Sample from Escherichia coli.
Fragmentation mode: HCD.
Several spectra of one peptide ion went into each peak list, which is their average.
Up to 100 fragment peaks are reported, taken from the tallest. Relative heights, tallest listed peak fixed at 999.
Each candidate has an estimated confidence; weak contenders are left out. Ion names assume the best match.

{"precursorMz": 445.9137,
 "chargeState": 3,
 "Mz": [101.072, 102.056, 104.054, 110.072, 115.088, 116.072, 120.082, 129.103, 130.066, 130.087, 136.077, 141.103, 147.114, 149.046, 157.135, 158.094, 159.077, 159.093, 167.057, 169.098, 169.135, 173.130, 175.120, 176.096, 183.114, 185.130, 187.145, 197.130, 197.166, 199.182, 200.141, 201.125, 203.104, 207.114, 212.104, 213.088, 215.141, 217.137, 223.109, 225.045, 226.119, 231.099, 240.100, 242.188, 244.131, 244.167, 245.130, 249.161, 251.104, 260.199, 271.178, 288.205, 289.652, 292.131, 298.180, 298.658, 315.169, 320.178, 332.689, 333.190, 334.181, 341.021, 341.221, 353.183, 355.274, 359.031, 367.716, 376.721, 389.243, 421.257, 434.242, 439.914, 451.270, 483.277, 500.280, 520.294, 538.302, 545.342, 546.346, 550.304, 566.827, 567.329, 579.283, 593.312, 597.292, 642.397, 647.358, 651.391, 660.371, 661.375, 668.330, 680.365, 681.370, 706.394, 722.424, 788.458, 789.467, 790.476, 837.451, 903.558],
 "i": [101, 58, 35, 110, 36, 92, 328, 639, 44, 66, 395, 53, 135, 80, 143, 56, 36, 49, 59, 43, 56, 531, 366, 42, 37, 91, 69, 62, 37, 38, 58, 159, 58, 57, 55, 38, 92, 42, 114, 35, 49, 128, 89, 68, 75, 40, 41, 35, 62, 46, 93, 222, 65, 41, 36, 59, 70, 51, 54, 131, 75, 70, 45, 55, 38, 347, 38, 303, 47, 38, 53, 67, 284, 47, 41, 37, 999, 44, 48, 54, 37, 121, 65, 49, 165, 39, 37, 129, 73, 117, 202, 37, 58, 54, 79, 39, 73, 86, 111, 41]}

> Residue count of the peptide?
The peptide has 11 residues.

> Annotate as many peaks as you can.
175.120  y1
288.205  y2
451.270  y3
538.302  y4
651.391  y5
722.424  y6
837.451  y7
483.277  y8^2+
158.094  y1-17
271.178  y2-17
434.242  y3-17
520.294  y4-18
240.100  b2-18
353.183  b3-18
597.292  b5-17
298.658  b5-18^2+
668.330  b6-17
101.072  a1
439.914  prec-18^3+
315.169  int KDA
102.056  E immonium
136.077  Y immonium

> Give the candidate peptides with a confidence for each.
* QEIKDALSYLR - confident, 99%

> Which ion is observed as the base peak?
The ion at m/z 538.302 is y4, corresponding to the last 4 residues (SYLR), charge 1+.

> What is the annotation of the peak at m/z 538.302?
The ion at m/z 538.302 is y4, corresponding to the last 4 residues (SYLR), charge 1+.

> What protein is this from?
DNA helicase II (uvrD, P03018), residues 386 to 396.

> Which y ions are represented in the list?
y1, y2, y3, y4, y5, y6, y7 and y8.